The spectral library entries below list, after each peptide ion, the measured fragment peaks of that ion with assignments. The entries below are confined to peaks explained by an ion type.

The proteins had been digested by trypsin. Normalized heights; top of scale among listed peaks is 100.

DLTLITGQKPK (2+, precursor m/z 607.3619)
84.045 10 Imm-Q-NH3
84.081 31 Imm-K-NH3
86.097 86 Imm-L/I
101.071 17 Imm-Q
129.102 84 y1-H2O
130.086 14 y1-NH3
141.066 7 TG-H2O internal
147.112 30 y1
159.077 4 TG internal
186.087 3 GQ internal
187.144 35 LT-CO internal
197.128 10 LT-H2O internal
199.180 15 LI-CO internal
201.123 97 a2
215.139 46 LT internal
226.154 4 y2-H2O
227.176 6 LI internal
229.118 60 b2
244.165 29 y2
287.136 16 TGQ internal
312.154 66 b3-H2O
328.222 9 LTL internal
330.165 66 b3
372.260 12 y3
386.237 10 y7++
400.216 10 ITGQ internal
425.239 48 b4-H2O
442.780 3 y8++
443.247 24 b4
493.306 26 y9++
556.333 4 b5
557.339 33 y5
598.355 7 precursor-H2O++
658.388 100 y6
771.473 83 y7
884.559 33 y8
985.605 19 y9
Match confidence: almost certain, 99%